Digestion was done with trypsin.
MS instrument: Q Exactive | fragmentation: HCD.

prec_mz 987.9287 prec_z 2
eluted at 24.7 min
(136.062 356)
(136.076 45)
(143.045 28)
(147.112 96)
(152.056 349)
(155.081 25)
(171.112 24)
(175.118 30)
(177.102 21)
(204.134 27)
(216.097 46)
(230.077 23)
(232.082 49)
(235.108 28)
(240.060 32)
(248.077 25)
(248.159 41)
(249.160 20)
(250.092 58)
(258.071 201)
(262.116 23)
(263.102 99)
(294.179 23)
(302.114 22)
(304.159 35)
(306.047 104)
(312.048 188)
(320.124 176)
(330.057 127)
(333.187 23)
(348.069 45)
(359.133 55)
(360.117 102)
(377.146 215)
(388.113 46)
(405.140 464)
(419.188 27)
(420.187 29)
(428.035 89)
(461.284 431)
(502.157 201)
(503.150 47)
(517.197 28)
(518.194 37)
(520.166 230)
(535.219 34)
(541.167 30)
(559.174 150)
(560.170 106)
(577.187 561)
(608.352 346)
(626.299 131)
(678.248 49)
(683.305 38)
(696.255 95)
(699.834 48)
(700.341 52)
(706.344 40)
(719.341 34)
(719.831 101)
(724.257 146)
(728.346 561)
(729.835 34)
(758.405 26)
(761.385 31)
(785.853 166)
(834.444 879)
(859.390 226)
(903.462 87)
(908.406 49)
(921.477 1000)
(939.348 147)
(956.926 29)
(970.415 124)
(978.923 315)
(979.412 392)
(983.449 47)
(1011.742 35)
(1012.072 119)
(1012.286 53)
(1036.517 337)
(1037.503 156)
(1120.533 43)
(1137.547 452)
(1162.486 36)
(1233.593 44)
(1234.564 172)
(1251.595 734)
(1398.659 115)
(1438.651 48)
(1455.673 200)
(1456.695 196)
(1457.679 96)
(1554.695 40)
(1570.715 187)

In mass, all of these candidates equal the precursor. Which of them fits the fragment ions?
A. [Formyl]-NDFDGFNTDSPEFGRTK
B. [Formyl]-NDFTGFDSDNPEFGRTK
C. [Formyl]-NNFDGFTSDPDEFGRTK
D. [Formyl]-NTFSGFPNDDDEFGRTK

A = [Formyl]-NDFDGFNTDSPEFGRTK. Ion matches (b and y): 23 for A, 11 for B, 7 for C and 6 for D.

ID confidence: highly likely, 85%
Fragment annotation: 147.112 -> y(1) +K, 248.159 -> y(2) +T, 461.284 -> y(4) +GR, 608.352 -> y(5) +F, 834.444 -> y(7) +PE, 921.477 -> y(8) +S, 1137.547 -> y(10) +TD, 1251.595 -> y(11) +N, 626.299 -> y(11)++, 1398.659 -> y(12) +F, 699.834 -> y(12)++, 1455.673 -> y(13) +G, 728.346 -> y(13)++, 1570.715 -> y(14) +D, 785.853 -> y(14)++, 859.390 -> y(15)++ +F, 143.045 -> b(1) +[Formyl]-N, 258.071 -> b(2) +D, 405.140 -> b(3) +F, 520.166 -> b(4) +D, 577.187 -> b(5) +G, 724.257 -> b(6) +F, 939.348 -> b(8) +NT, 903.462 -> y(8)-H2O, 1120.533 -> y(10)-NH3, 1233.593 -> y(11)-H2O, 1234.564 -> y(11)-NH3, 1438.651 -> y(13)-NH3, 719.341 -> y(13)-H2O++, 719.831 -> y(13)-NH3++, 240.060 -> b(2)-H2O, 388.113 -> b(3)-NH3, 502.157 -> b(4)-H2O, 559.174 -> b(5)-H2O, 230.077 -> a(2), 377.146 -> a(3), 978.923 -> parent-H2O++, 979.412 -> parent-NH3++, 216.097 -> int(NT), 235.108 -> int(DF-CO), 262.116 -> int(FN), 263.102 -> int(DF), 320.124 -> int(FDG), 420.187 -> int(GFNT), 700.341 -> y(12)++ isotope